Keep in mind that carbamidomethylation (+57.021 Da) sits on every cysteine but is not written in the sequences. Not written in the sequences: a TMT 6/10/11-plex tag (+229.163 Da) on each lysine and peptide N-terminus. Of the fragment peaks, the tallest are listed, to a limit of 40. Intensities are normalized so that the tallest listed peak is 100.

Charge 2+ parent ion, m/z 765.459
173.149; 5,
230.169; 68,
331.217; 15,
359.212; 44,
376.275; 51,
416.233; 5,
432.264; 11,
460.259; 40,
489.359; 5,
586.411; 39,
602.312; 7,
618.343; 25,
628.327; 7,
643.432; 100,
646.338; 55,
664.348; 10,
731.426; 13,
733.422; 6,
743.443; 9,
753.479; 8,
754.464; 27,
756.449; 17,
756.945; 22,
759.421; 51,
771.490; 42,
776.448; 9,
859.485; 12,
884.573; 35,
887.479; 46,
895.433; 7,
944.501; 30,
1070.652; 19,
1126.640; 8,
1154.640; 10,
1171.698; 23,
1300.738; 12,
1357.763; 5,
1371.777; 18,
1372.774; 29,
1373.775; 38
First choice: ETWLQGPLK - confident, 99%
Intensity explained: 83%
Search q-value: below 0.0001
Source protein: glutathione transferase (GSTP1, A0ABI7Z468)
Location: 265-273
Protein's organism: Felis catus
Measured neutral mass: 1528.903 Da
Fragment ions:
173.149; 5 <?>,
230.169; 68 <tag ion>,
331.217; 15 <a1>,
359.212; 44 <b1>,
376.275; 51 <y1>,
416.233; 5 <?>,
432.264; 11 <a2>,
460.259; 40 <b2>,
489.359; 5 <y2>,
586.411; 39 <y3>,
602.312; 7 <?>,
618.343; 25 <a3>,
628.327; 7 <b3-H2O>,
643.432; 100 <y4>,
646.338; 55 <b3>,
664.348; 10 <?>,
731.426; 13 <a4>,
733.422; 6 <?>,
743.443; 9 <?>,
753.479; 8 <?>,
754.464; 27 <y5-NH3>,
756.449; 17 <p-H2O++>,
756.945; 22 <p-NH3++>,
759.421; 51 <b4>,
771.490; 42 <y5>,
776.448; 9 <?>,
859.485; 12 <a5>,
884.573; 35 <y6>,
887.479; 46 <b5>,
895.433; 7 <?>,
944.501; 30 <b6>,
1070.652; 19 <y7>,
1126.640; 8 <a8>,
1154.640; 10 <b8>,
1171.698; 23 <y8>,
1300.738; 12 <?>,
1357.763; 5 <?>,
1371.777; 18 <?>,
1372.774; 29 <?>,
1373.775; 38 <?>

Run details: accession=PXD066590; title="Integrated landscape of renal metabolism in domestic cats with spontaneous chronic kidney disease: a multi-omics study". Sample from Felis catus. Sample conditions: material: kidney cortex. Proteolysis: trypsin. Spectrometer: Orbitrap Fusion Lumos.